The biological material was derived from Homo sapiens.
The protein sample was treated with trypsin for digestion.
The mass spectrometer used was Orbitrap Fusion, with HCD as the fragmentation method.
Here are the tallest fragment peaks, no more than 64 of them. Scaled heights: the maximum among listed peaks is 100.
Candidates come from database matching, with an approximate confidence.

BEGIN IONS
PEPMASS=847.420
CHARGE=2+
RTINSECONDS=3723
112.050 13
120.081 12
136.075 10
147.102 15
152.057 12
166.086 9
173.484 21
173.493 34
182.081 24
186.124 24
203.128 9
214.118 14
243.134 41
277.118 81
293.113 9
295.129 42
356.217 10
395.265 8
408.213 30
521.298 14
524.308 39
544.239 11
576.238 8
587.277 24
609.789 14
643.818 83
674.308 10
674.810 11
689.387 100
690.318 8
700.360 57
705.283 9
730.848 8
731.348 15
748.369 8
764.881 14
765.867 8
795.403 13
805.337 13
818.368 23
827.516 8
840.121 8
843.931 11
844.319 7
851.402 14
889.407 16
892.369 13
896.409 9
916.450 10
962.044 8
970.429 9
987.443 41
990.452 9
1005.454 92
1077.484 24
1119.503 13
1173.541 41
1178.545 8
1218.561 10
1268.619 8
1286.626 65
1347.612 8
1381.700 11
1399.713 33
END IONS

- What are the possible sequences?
  IGDQEFDSLPALLEF
How sure: 99%
Runners-up: none found

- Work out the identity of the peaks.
  120.081 [F immonium] | 166.086 [y1] | 243.134 [int. LE] | 277.118 [y2-H2O] | 295.129 [y2] | 356.217 [int. LLE] | 395.265 [int. LPAL] | 408.213 [y3] | 521.298 [y4] | 524.308 [int. PALLE] | 689.387 [y6] | 805.337 [b7] | 892.369 [b8] | 987.443 [b9-H2O] | 1005.454 [b9] | 1173.541 [b11] | 1268.619 [b12-H2O] | 1286.626 [b12] | 1381.700 [b13-H2O] | 1399.713 [b13]

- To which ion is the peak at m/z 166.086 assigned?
  m/z 166.086: y1, the last residue (F), charge 1+.

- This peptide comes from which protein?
  Adapter molecule crk (CRK, P46108), residues 89 to 103.

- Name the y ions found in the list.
  y1, y2, y3, y4 and y6.

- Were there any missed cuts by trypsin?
  Zero missed sites.